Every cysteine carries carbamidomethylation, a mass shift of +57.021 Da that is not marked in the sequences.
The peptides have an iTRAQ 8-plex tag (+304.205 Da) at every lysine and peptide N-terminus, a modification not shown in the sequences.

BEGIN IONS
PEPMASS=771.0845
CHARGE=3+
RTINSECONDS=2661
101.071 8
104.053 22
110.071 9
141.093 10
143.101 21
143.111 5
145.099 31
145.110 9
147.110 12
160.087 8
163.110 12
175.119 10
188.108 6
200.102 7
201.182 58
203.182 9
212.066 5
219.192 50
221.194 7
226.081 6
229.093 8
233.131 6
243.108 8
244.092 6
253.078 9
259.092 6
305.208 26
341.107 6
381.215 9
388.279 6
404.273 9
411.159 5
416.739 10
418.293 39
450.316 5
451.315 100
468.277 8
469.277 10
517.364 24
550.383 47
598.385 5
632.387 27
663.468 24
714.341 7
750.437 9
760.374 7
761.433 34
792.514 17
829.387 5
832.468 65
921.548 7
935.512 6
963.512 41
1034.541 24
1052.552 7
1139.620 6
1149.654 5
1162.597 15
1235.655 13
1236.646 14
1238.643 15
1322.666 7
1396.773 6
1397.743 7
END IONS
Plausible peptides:
#1 LVDEAMAQNNEELVK 99%
Organism: Penaeus vannamei
Marked peaks: immonium Q = 101.07, immonium M = 104.05, int. AQ = 200.10, int. NE-H2O = 226.08, int. NN = 229.09, int. QN = 243.11, int. NE = 244.09, int. EE = 259.09, whole tag = 305.21, b1 = 418.29, y1 = 451.32, b2 = 517.36, y2 = 550.38, b3 = 632.39, y3 = 663.47, b4 = 761.43, y4 = 792.51, b5 = 832.47, y5 = 921.55, a6 = 935.51, b6 = 963.51, b7 = 1034.54, y7 = 1149.65, b8 = 1162.60

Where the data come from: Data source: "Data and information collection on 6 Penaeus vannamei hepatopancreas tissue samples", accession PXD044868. Organism of origin: Penaeus vannamei. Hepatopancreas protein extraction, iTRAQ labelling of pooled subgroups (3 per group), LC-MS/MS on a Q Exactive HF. The sample: material: hepatopancreas; treatment: white spot syndrome virus infection; time: 12 h post infection. Digestion was done with trypsin. Data were collected on Q Exactive HF.